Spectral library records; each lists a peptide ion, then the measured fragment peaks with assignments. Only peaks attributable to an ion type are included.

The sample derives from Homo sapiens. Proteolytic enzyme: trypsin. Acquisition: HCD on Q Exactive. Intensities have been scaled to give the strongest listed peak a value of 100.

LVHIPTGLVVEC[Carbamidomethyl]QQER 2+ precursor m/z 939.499
110.0714 13 Imm-H
175.1191 3 y(1)
223.1552 8 HI-CO internal
251.1500 8 HI internal
332.2079 3 b(3)-H2O
350.2181 62 b(3)
435.3073 8 a(4)
463.3017 14 b(4)
708.3459 2 y(12)++
720.3073 2 y(5)
948.4197 3 y(7)
1047.4847 3 y(8)
1217.5804 3 y(10)
1318.6455 3 y(11)
1398.6729 4 y(12)-NH3
1415.6913 100 y(12)
1528.7749 8 y(13)
How sure: confident, 99%

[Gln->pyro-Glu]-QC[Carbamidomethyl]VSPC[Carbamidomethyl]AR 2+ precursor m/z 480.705
158.0923 17 y(1)-NH3
175.1187 74 y(1)
244.0747 23 a(2)
272.0695 56 b(2)
503.2382 100 y(4)
590.2701 74 y(5)
689.3364 22 y(6)
How sure: confident, 99%

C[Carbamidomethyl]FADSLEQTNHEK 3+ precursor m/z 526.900
102.0551 31 Imm-E
110.0714 18 Imm-H
120.0807 32 Imm-F
129.1021 14 y(1)-H2O
133.0428 33 a(1)
147.1125 13 y(1)
187.0711 12 AD internal
274.1029 20 ADS internal
280.1108 100 a(2)
308.1057 26 b(2)
379.1426 18 b(3)
413.2135 23 y(3)
494.1694 12 b(4)
543.2637 12 y(9)++
563.1909 15 b(5)-H2O
581.2014 17 b(5)
600.7766 12 y(10)++
628.3036 41 y(5)
636.2953 16 y(11)++
738.3511 15 y(6)-H2O
739.3405 28 y(6)-NH3
756.3621 29 y(6)
867.3934 19 y(7)-H2O
868.3837 12 y(7)-NH3
885.4036 47 y(7)
How sure: confident, 99%